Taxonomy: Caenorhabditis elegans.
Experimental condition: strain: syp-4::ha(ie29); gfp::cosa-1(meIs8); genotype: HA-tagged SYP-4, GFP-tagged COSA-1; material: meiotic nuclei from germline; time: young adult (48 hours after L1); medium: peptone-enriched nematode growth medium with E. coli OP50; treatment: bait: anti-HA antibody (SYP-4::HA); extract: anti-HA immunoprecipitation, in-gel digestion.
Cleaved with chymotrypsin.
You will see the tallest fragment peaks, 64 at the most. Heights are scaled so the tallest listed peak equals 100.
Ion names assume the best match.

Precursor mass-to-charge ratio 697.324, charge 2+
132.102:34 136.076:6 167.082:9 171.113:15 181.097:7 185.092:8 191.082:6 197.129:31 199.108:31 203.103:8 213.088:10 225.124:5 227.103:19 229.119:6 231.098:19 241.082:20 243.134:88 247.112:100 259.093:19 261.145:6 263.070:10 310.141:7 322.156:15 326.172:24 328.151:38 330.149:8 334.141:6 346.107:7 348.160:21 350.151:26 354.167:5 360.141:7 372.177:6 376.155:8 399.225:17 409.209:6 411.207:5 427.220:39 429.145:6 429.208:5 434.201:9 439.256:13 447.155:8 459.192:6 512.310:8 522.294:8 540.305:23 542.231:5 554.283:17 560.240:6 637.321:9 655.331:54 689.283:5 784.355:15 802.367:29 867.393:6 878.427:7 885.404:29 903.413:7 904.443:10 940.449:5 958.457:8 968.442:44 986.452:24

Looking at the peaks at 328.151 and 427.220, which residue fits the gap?
For a gap of 99.069, the match is valine (V), with residue mass 99.068.

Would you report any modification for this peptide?
Yes, record oxidation on M7.

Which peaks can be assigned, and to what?
- 243.13: y2-H2O
- 655.33: b6
- 427.22: b4
- 328.15: b3
- 132.10: y1
- 199.11: b2
- 802.37: b7
- 885.40: b8-H2O
- 326.17: int. PEV
- 986.45: b9-H2O
- 540.31: b5
- 241.08: int. EE-H2O
- 231.10: int. TE
- 227.10: int. PE
- 259.09: int. EE
- 554.28: int. PEVLD
- 399.23: a4
- 784.36: b7-H2O
- 171.11: a2
- 439.26: int. PEVL
- 213.09: int. TE-H2O
- 263.07: int. DM[Oxidation]
- 637.32: b6-H2O
- 185.09: int. TT-H2O
- 376.16: int. LDM[Oxidation]
- 522.29: b5-H2O
- 203.10: int. TT
- 512.31: a5
- 360.14: int. TEE
- 181.10: b2-H2O
- 903.41: b8
- 310.14: b3-H2O
- 409.21: b4-H2O
- 261.15: y2
- 372.18: y3-H2O
- 229.12: int. EV

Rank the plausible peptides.
TPEVLDM[Oxidation]TTEEL
Chance of being right: 99%

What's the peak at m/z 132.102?
The m/z 132.102 peak is y1, meaning the last residue (L), charge 1+.